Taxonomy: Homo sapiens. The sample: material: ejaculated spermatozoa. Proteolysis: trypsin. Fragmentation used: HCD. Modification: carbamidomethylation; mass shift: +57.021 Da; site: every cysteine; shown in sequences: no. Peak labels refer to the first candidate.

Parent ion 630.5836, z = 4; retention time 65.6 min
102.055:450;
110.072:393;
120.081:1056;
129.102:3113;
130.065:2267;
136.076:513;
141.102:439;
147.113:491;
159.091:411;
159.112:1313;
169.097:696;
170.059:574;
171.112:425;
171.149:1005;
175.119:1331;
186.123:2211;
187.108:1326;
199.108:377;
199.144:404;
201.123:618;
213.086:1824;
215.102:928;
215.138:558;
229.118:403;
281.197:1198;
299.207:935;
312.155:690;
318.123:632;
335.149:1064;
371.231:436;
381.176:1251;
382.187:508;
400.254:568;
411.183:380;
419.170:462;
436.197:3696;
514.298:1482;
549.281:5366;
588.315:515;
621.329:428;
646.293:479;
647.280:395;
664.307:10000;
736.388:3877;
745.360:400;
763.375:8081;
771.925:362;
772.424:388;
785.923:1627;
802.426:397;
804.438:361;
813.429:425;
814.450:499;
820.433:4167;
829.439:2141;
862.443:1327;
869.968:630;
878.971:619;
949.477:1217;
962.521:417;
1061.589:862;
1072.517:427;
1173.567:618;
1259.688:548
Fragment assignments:
175.119	y1
335.149	y2
436.197	y3
549.281	y4
664.307	y5
763.375	y6
382.187	y6(2+)
862.443	y7
949.477	y8
186.123	b2
299.207	b3
400.254	b4
588.315	b6
962.521	b9
1061.589	b10
1259.688	b12
736.388	b14(2+)
785.923	b15(2+)
829.439	b16(2+)
878.971	b17(2+)
318.123	y2-17
419.170	y3-17
646.293	y5-18
647.280	y5-17
745.360	y6-18
169.097	b2-17
281.197	b3-18
141.102	b3-18(2+)
820.433	b16-18(2+)
869.968	b17-18(2+)
159.112	int(VS-28)
171.112	int(PT-28)
171.149	int(VV-28)
187.108	int(VS)
199.108	int(PT)
199.144	int(VV)
201.123	int(DL-28)
213.086	int(PD)
215.102	int(DV)
215.138	int(LT)
229.118	int(DL)
312.155	int(PDV)
120.081	imm F
Best match: GKLTGMAFRVPTPDVSVVDLTCR 99%
Calculated mass: 2518.3036 Da
Error: +0.7 ppm
Neutral mass: 2518.305 Da